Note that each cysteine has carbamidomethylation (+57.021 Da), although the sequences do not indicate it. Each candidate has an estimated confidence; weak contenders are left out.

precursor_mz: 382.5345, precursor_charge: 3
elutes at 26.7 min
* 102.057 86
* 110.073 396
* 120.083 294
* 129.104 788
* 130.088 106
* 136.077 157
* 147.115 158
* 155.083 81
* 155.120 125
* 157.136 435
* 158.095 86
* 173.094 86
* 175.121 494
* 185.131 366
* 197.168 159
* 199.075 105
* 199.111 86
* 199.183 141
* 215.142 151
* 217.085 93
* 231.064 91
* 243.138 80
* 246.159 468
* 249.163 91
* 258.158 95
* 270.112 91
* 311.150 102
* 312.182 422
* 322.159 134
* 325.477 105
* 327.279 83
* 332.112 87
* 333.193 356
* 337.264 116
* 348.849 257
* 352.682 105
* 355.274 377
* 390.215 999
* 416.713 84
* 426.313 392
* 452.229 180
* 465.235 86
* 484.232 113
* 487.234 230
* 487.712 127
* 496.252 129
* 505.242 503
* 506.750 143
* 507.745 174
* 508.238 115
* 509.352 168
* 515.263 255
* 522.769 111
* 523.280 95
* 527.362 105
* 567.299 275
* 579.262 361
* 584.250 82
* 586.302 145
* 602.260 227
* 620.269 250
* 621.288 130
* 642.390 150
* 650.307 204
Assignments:
102.057,imm(E)
110.073,imm(H)
136.077,imm(Y)
158.095,y1-NH3
175.121,y1
215.142,a2
243.138,b2
333.193,y3
352.682,y6++
416.713,y8++
452.229,y9++
496.252,y4
507.745,y10-H2O++
508.238,y10-NH3++
567.299,y5
Best hit: IEAGAHAYASR
Assignment confidence: very strong
Theoretical neutral mass: 1144.5625 Da; Precursor error: +16.7 ppm; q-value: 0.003; Peptide ends: one end was not made by the enzyme

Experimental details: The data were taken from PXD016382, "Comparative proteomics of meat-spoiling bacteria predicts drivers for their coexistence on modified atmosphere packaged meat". Sample conditions: material: bacterial cells; medium: meat simulation medium; time: exponential growth phase. The digesting enzyme was trypsin. Data were collected with HCD fragmentation on Q Exactive HF-X.